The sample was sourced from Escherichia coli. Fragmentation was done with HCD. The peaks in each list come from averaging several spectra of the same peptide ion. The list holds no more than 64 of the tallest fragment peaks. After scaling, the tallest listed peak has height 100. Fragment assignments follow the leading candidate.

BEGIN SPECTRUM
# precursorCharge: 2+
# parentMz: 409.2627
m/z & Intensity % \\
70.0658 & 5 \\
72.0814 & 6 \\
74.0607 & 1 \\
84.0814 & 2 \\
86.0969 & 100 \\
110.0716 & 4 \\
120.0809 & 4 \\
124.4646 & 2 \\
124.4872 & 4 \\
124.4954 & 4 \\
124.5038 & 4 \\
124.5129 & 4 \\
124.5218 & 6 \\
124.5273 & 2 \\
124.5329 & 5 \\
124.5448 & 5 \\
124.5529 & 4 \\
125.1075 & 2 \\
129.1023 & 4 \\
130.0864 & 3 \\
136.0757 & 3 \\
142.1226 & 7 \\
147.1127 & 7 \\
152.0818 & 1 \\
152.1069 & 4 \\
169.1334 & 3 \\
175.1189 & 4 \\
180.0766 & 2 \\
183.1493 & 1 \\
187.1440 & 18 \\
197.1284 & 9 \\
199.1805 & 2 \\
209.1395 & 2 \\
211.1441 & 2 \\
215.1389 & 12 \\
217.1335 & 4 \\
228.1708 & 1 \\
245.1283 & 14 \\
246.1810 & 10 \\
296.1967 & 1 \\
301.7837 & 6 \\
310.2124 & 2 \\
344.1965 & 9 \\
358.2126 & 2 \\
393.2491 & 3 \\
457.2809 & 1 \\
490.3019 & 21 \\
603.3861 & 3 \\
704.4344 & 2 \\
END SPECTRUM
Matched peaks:
147.1127 → y1 +K
246.1810 → y2 +V
393.2491 → y3 +F
490.3019 → y4 +P
603.3861 → y5 +I
704.4344 → y6 +T
215.1389 → b2 +LT
129.1023 → y1-18
130.0864 → y1-17
228.1708 → y2-18
197.1284 → b2-18
310.2124 → b3-18
187.1440 → a2
183.1493 → internal-IP-28
211.1441 → internal-IP
217.1335 → internal-PF-28
245.1283 → internal-PF
344.1965 → internal-PFV
358.2126 → internal-IPF
457.2809 → internal-IPFV
70.0658 → immonium P
72.0814 → immonium V
74.0607 → immonium T
84.0814 → immonium K-17
86.0969 → immonium L/I
120.0809 → immonium F
Proposed sequence: LTIPFVK (99%)
Calculated mass: 816.5109 Da; Explained intensity: 75%; Protein: DnaA regulatory inactivator Hda (hda, P69931); Location: 222-228; Protein's organism: Escherichia coli; Order not fixed by the main ion series: none